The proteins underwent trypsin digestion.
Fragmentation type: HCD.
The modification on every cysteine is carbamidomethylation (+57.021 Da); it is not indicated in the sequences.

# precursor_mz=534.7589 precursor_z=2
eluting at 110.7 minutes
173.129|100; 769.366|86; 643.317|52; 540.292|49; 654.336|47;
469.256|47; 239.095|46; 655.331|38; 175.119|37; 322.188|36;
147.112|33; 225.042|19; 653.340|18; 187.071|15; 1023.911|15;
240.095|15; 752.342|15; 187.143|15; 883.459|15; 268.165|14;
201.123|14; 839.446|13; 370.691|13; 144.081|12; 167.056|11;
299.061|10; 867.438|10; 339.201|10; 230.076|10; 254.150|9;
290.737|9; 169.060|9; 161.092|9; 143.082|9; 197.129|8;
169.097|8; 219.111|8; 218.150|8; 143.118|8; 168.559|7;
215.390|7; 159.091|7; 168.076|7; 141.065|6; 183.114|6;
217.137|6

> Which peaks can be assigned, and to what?
175.119 = y1 +R, 322.188 = y2 +F, 469.256 = y3 +F, 540.292 = y4 +A, 654.336 = y5 +N, 769.366 = y6 +D, 187.071 = b2 +EG, 752.342 = y6-NH3, 169.060 = b2-H2O

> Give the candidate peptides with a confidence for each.
EGLDNAFFR (0.99)

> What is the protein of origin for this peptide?
DNA binding HTH domain-containing protein (B9G79_12555, A0A1Z3NA56, Bdellovibrio bacteriovorus), residues 40 to 48 (other genes whose proteins hold it: 2).

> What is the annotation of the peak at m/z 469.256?
Ion: y3. m/z: 469.256. Corresponds to the last 3 residues (FFR), charge 1+.

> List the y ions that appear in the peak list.
y1, y2, y3, y4, y5 and y6.